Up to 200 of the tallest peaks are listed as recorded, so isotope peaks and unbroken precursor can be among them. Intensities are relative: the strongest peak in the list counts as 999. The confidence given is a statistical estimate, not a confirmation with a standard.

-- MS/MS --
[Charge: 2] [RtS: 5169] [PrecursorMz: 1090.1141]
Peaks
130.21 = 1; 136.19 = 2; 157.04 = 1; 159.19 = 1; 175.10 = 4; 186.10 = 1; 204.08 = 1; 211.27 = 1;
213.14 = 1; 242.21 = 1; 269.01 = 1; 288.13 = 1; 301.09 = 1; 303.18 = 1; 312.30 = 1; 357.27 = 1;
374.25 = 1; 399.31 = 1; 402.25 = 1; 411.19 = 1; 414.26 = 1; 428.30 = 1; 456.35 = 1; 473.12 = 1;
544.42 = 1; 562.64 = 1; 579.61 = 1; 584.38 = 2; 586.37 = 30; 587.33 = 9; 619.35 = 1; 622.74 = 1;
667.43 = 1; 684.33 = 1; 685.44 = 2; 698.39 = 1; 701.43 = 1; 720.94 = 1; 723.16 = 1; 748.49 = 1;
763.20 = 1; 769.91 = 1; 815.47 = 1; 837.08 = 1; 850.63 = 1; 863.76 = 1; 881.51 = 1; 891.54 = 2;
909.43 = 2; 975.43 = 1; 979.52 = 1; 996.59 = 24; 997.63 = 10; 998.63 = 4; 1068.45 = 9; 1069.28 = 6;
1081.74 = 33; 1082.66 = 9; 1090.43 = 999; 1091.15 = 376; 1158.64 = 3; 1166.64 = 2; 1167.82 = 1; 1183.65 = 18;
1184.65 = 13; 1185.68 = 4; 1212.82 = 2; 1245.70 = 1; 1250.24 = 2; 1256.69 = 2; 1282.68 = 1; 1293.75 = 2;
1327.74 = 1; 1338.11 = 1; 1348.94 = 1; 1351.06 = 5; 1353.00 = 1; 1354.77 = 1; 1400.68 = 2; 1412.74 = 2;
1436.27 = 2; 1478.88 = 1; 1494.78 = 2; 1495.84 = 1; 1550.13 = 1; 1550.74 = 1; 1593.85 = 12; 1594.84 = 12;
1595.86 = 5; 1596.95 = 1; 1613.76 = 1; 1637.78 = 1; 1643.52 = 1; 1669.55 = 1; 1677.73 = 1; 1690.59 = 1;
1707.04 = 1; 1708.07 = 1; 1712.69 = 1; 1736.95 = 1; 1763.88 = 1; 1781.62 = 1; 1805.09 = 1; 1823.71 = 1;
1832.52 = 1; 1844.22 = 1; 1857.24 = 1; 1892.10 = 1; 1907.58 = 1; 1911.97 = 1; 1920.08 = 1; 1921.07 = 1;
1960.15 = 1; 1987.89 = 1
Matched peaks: y1 (175.10); y2 (288.13); y5 (586.37); y6 (701.43); y10 (1183.65); y13 (1494.78); y14 (1595.86); b3 (357.27); b4 (456.35); b5 (584.38); b6 (685.44); b8 (881.51); b9 (996.59); b13 (1478.88); b14 (1593.85); b16 (1763.88); y1-18 (157.04); y3-17 (399.31); y6-17 (684.33); y10-17 (1166.64); b6-18 (667.43); b9-17 (979.52); a2 (242.21); a4 (428.30); y5 iso1 (587.33); b9 iso1 (997.63); y10-17 iso1 (1167.82); y10 iso1 (1184.65); y13 iso1 (1495.84); b14 iso1 (1594.84); y14 iso1 (1596.95)
Best hit: RISVQTPVDQLLQDGLQLR - 99%
Chemical formula: C94H163N29O30
Calculated mass: 2178.2121 Da
Precursor mass error: +0.7 ppm
Explained intensity: 10%
Organism: Mus musculus
Observed mass: 2178.214 Da
Stretches of unproven order: R1-S3, P7-V8, Q10-Q13, G15-L16

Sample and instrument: Organism(s): Mus musculus. Conditions of this sample: strain: Swiss; material: brain synaptic membrane fraction; time: postnatal day 15. Protease for the digest: trypsin. MS/MS on Orbitrap Fusion, fragmentation by HCD. Fragment tolerance: 0.5 m/z.